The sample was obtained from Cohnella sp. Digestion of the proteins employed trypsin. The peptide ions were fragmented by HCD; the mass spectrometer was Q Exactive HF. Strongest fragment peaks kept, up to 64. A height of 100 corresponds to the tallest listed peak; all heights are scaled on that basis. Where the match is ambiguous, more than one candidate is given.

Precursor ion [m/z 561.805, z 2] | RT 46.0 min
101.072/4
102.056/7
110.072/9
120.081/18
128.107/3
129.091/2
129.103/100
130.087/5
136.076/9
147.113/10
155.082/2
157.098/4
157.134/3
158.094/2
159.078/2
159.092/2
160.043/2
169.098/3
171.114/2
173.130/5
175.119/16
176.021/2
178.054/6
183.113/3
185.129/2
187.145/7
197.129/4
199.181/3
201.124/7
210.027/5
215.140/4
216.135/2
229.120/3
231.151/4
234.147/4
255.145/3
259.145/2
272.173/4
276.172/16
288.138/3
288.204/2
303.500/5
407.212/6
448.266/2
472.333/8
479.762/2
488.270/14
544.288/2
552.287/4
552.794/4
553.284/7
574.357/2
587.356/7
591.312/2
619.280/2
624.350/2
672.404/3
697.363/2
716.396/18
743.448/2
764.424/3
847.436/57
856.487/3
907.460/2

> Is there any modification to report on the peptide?
No reportable modification.

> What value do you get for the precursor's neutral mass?
1121.595 Da, from (m/z − 1.00728) × 2.

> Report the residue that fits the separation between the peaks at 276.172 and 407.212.
The spacing of 131.040 matches methionine (M), whose residue mass is 131.040.

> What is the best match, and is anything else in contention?
FKMEDAILR
Certainty: 0.99

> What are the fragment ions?
102.056 is immonium E, 120.081 is immonium F, 158.094 is y1-NH3, 175.119 is y1, 259.145 is b2-NH3, 276.172 is b2, 288.204 is y2, 407.212 is b3, 479.762 is y8-NH3^2, 488.270 is y8^2, 552.794 is prec-H2O^2, 587.356 is y5, 716.396 is y6, 847.436 is y7